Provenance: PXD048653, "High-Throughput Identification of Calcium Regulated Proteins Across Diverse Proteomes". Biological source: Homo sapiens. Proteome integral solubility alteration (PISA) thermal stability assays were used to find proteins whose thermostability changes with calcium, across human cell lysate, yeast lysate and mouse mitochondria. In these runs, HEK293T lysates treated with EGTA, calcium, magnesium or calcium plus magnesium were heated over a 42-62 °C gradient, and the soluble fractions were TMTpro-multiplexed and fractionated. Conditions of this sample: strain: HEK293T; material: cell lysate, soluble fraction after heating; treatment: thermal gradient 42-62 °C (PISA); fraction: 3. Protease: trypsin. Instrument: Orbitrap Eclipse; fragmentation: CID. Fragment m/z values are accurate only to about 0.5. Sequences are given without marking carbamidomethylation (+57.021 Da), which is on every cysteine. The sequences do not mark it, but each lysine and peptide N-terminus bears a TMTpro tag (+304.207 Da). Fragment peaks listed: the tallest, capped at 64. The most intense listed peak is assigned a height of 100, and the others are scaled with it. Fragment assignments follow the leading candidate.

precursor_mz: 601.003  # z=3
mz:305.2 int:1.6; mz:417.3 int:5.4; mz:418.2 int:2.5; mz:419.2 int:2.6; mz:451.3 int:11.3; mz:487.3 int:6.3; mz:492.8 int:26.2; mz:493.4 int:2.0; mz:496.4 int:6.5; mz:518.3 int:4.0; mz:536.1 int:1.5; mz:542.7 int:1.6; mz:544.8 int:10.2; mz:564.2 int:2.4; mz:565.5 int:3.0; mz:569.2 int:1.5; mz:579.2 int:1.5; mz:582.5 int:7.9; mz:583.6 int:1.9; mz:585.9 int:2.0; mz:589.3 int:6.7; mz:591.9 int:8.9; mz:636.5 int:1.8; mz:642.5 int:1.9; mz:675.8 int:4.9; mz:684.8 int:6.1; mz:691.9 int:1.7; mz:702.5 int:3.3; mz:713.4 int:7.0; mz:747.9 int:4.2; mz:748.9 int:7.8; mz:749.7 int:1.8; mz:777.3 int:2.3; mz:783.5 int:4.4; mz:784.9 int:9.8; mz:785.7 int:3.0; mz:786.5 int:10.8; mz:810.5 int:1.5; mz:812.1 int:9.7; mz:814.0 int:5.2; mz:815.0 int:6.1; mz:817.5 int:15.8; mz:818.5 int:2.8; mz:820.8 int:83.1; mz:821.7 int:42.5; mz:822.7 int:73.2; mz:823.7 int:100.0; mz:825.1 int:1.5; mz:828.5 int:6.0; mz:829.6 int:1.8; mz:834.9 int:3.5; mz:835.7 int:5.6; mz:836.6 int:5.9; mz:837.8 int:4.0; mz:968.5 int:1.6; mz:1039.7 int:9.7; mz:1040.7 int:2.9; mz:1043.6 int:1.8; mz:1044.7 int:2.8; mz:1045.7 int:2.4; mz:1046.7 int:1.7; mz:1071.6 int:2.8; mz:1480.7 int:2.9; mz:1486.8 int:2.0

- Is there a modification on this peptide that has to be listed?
  Nope.

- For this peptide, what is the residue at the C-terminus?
  Lysine, written K.

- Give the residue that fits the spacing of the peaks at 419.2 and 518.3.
  The peaks are 99.1 apart, matching valine (V) with residue mass 99.1.

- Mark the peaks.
  451.3 is y1, 582.5 is y2, 713.4 is y3, 828.5 is y4, 492.8 is y5²⁺, 419.2 is b1, 518.3 is b2, 589.3 is b3, 702.5 is b4, 817.5 is b5, 487.3 is b6²⁺, 544.8 is b7²⁺, 675.8 is b9²⁺, 1071.6 is b7-NH3, 583.6 is y2 iso1, 818.5 is b5 iso1, 829.6 is y4 iso1

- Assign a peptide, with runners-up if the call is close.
  1. NVALDRDMMK (prob. 99%)

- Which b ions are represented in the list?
  b1, b2, b3, b4, b5, b6, b7 and b9.

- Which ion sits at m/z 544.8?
  Peak m/z 544.8 -> b7²⁺: the first 7 residues (NVALDRD), charge 2+.

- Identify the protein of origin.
  Nuclear cap-binding protein subunit 3 (NCBP3, Q53F19), residues 108 to 117.